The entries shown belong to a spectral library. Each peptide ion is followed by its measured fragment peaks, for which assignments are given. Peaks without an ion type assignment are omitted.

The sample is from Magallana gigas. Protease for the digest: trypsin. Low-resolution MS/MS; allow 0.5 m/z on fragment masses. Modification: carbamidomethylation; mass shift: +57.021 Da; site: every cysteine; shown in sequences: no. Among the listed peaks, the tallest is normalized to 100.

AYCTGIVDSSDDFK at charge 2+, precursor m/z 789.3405
395.3 10 b3
496.2 9 b4
611.1 47 y5
638.4 12 a6
648.3 25 b6-H2O
649.4 10 b6-H2O iso1
666.3 31 b6
667.4 11 b6 iso1
672.5 71 y12²⁺
698.4 29 y6
747.4 14 b7-H2O
765.4 35 b7
766.5 13 b7 iso1
780.6 50 parent-H2O²⁺
813.4 71 y7
814.5 24 y7 iso1
862.5 12 b8-H2O
880.5 14 b8
912.4 100 y8
913.4 36 y8 iso1
1025.5 21 y9
1082.5 42 y10
1083.4 23 y10 iso1
1183.5 37 y11
1184.5 19 y11 iso1
1343.6 10 y12
Estimated probability: 99%

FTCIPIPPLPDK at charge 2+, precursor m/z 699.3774
359.2 7 y3
391.2 8 b3-H2O
409.3 12 b3
494.3 10 a4
522.2 19 b4
523.3 3 b4 iso1
552.4 3 y5-NH3
619.3 3 b5
666.4 43 y6
667.4 10 y6 iso1
690.6 20 parent-H2O²⁺
732.4 23 b6
733.4 5 b6 iso1
876.5 100 y8
877.5 28 y8 iso1
989.6 7 y9
1039.5 9 b9
1040.5 4 b9 iso1
1149.6 3 y10
Estimated probability: 99%

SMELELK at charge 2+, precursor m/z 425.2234
191.0 20 a2
219.1 19 b2
260.2 6 y2
348.1 6 b3
381.8 4 y6²⁺
389.4 3 y3
416.0 22 parent-H2O²⁺
502.3 14 y4
503.3 2 y4 iso1
590.2 4 b5
613.3 3 y5-H2O
631.3 100 y5
632.3 19 y5 iso1
Estimated probability: 99%

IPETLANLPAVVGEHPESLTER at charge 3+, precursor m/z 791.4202
441.3 7 b4
554.4 8 b5
605.5 7 y5
627.4 6 y11²⁺
677.3 19 y12²⁺
722.4 6 b7-NH3
739.6 13 b7
754.1 100 y21³⁺
761.1 92 y14²⁺
771.9 17 b15²⁺
808.5 10 y15-H2O²⁺
817.7 31 y15²⁺
831.4 29 y7
832.4 13 y7 iso1
852.6 12 b8
874.7 49 y16²⁺
910.2 90 y17²⁺
966.7 28 y18²⁺
1017.2 26 y19²⁺
1081.8 21 y20²⁺
1154.6 7 y10
1155.7 6 y10 iso1
Estimated probability: 99%